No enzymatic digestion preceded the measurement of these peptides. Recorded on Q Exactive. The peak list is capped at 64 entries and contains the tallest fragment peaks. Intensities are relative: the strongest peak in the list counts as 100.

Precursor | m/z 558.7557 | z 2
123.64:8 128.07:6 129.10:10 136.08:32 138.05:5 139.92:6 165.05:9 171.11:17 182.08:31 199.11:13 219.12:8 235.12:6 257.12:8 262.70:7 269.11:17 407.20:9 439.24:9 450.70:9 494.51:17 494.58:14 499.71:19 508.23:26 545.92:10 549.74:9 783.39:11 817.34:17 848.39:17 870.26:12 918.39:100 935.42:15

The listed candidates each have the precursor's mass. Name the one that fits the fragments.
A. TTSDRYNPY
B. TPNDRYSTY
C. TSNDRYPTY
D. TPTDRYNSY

Option D. Looking at matched b and y ions, we get 3 for A, 5 for B, 3 for C and 8 for D.

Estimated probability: 0.99
Peak assignments:
136.08	Imm-Y
171.11	a2+
182.08	y1+
199.11	b2+
269.11	y2+
450.70	y7-H2O++
499.71	y8-NH3++
508.23	y8++
549.74	precursor-H2O++
817.34	y6+
848.39	b7+
918.39	y7+
935.42	b8+